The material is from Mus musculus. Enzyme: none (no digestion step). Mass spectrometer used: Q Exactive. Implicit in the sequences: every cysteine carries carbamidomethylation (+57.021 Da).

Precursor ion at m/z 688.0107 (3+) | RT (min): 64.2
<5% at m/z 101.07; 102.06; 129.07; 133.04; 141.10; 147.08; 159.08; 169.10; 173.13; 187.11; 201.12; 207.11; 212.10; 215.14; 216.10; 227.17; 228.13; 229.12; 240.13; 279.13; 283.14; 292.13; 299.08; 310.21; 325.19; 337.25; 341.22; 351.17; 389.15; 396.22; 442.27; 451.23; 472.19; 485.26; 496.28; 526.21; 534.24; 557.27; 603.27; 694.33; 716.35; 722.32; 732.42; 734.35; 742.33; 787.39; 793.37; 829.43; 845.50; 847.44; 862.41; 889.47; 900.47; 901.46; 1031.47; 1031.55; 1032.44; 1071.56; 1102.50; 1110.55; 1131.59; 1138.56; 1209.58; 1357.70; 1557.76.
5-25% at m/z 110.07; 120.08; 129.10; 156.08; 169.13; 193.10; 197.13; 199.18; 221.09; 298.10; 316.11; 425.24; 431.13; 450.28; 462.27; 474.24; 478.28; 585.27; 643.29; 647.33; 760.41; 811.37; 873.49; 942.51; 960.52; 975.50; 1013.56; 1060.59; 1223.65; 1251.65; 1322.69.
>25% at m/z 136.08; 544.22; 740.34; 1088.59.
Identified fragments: 156.08 y1 | 316.11 y2 | 431.13 y3 | 544.22 y4 | 643.29 y5 | 740.34 y6 | 811.37 y7 | 1031.47 y9 | 1102.50 y10 | 227.17 b2 | 341.22 b3 | 478.28 b4 | 760.41 b7 | 873.49 b8 | 960.52 b9 | 1031.55 b10 | 1088.59 b11 | 1251.65 b12 | 1322.69 b13 | 298.10 y2-H2O | 526.21 y4-H2O | 722.32 y6-H2O | 793.37 y7-H2O | 942.51 b9-H2O | 1013.56 b10-H2O | 1071.56 b11-NH3 | 199.18 a2 | 450.28 a4 | 732.42 a7 | 845.50 a8 | 1060.59 a11 | 1223.65 a12 | 129.07 AG internal | 141.10 AP-CO internal | 159.08 SA internal | 169.10 AP internal | 169.13 PV-CO internal | 173.13 IS-CO internal | 193.10 GY-CO internal | 197.13 PV internal | 201.12 IS internal | 216.10 SAG internal | 221.09 GY internal | 228.13 LN internal | 229.12 LD internal | 283.14 PGQ internal | 292.13 AGY internal | 310.21 PVL internal | 389.15 LDC internal | 396.22 PGQI internal | 425.24 PVLD internal | 585.27 PVLDC internal | 110.07 imm(H) | 133.04 imm(C(cam)) | 136.08 imm(Y)
Leading candidate: ILNHPGQISAGYAPVLDCH, probability 99%
Chemical formula: C91H140N26O27S
Calculated monoisotopic mass: 2061.0102 Da
Mass error: +0.0 ppm
Explained intensity: 79%
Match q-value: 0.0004
Organism: Mus musculus